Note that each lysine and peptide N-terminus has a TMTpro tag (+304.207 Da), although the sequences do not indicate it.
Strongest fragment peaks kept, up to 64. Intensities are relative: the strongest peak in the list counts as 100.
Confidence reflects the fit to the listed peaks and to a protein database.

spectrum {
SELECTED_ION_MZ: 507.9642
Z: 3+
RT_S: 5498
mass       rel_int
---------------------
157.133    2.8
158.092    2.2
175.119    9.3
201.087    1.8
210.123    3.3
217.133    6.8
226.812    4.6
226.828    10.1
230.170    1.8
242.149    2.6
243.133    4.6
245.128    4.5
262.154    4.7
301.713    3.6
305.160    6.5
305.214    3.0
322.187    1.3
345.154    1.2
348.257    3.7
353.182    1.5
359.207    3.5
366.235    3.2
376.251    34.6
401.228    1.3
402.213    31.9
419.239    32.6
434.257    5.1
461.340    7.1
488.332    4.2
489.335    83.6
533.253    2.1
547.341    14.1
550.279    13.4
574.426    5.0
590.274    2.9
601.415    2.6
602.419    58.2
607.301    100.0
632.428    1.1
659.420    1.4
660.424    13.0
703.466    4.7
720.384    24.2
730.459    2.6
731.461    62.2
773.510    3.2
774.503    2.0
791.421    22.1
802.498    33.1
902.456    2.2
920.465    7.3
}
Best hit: ALLEALGMPFR
Confidence in the match: confident
Chemical formula: C64[13C]7H117N15[15N]2O17S | Calculated monoisotopic mass: 1520.8710 Da | Error: -0.1 ppm | Matched intensity: 87% | Protein's organism: Bdellovibrio bacteriovorus | Stretches of unproven order: none
Fragment assignments:
y1-17	158.092
y1	175.119
internal-EA	201.087
y3^2+	210.123
internal-PF-28	217.133
internal-ALG	242.149
internal-LE	243.133
internal-PF	245.128
y2-17	305.160
tag ion	305.214
y2	322.187
a1	348.257
b1	376.251
y3-18	401.228
y3-17	402.213
y3	419.239
a2	461.340
b2	489.335
y4-17	533.253
y4	550.279
a3	574.426
y5-17	590.274
b3	602.419
y5	607.301
a4	703.466
y6	720.384
b4	731.461
a5	774.503
y7	791.421
b5	802.498
y8-18	902.456
y8	920.465

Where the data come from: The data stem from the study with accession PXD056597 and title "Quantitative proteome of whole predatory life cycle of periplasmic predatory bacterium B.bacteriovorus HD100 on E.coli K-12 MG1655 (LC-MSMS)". Species of origin: Bdellovibrio bacteriovorus HD100. The sample: strain: HD100 and K-12 MG1655; material: cell pellet; genotype: wild type; medium: Ca/HEPES buffer. Protease: trypsin. Spectrometer: Orbitrap Fusion Lumos.